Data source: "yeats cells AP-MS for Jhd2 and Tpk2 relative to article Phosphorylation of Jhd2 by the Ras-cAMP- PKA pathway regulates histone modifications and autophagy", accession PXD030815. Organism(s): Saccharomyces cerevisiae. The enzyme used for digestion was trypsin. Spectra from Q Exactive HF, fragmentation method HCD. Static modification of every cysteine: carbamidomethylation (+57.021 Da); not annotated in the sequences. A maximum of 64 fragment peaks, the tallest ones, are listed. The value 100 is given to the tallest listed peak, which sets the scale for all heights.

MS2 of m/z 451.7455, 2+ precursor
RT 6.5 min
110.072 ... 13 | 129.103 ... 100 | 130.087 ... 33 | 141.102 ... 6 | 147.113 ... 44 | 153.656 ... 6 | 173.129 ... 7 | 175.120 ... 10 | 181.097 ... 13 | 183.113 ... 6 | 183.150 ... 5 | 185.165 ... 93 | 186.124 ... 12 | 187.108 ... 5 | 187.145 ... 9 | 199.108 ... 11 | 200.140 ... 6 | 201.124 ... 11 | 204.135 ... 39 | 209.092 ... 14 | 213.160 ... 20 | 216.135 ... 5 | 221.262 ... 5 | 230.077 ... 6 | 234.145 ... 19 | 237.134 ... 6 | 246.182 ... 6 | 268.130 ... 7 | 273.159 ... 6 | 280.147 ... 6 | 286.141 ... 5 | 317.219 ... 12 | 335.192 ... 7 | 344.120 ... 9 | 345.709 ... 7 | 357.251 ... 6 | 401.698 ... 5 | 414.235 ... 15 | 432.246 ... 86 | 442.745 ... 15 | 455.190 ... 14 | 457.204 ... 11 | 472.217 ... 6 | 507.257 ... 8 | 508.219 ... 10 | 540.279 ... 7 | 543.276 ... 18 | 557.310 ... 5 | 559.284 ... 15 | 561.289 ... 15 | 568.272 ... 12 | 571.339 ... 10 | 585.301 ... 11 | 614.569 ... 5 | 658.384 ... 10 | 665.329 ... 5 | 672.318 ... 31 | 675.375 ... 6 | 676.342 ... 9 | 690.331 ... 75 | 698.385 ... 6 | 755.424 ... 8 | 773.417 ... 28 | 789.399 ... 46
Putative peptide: IVEEPTSK
Certainty: firm
PTMs: none; Theoretical neutral mass: 901.4757 Da; Explained intensity: 60%; Bonds covered: 7 of 7; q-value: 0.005; Precursor neutral mass: 901.476 Da
Assignments:
- 129.103: y1-18
- 130.087: y1-17
- 147.113: y1
- 181.097: internal PT-18
- 185.165: a2
- 199.108: internal PT
- 213.160: b2
- 216.135: y2-18
- 234.145: y2
- 268.130: internal PTS-18
- 286.141: internal PTS
- 335.192: y3
- 414.235: y4-18
- 432.246: y4
- 543.276: y5-18
- 561.289: y5
- 672.318: y6-18
- 690.331: y6
- 789.399: y7